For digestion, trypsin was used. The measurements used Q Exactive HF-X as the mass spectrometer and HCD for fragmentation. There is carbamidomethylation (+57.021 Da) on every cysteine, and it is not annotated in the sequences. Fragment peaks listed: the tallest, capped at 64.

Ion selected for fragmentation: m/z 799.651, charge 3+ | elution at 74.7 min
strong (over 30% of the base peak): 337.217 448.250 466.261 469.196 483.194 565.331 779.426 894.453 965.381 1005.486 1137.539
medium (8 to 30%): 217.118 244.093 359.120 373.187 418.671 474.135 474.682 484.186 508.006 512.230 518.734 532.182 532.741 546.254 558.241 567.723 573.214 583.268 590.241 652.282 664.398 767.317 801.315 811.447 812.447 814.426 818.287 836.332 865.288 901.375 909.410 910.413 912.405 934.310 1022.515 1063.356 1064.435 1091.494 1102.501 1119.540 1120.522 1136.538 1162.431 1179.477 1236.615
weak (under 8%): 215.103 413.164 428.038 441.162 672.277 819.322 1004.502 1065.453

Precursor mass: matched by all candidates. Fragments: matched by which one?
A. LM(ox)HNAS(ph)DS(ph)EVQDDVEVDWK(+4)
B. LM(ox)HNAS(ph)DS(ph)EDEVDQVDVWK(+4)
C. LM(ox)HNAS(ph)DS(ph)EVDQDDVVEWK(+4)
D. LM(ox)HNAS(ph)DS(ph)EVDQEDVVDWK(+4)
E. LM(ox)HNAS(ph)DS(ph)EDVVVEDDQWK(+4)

C: LM(ox)HNAS(ph)DS(ph)EVDQDDVVEWK(+4).

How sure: almost certain
Marked peaks:
mz,ion
337.22,y2
466.26,y3
565.33,y4
664.40,y5
779.43,y6
894.45,y7
1022.52,y8
1137.54,y9
1236.62,y10
512.23,b4
583.27,b5
865.29,b7
448.25,y3-H2O
1004.50,y8-H2O
1005.49,y8-NH3
1120.52,y9-NH3
767.32,b7-H3PO4
934.31,b8-H3PO4
1063.36,b9-H3PO4
532.18,b9-H3PO4^2
1162.43,b10-H3PO4
818.29,b14-H3PO4^2
215.10,int VD
244.09,int DQ
359.12,int DQD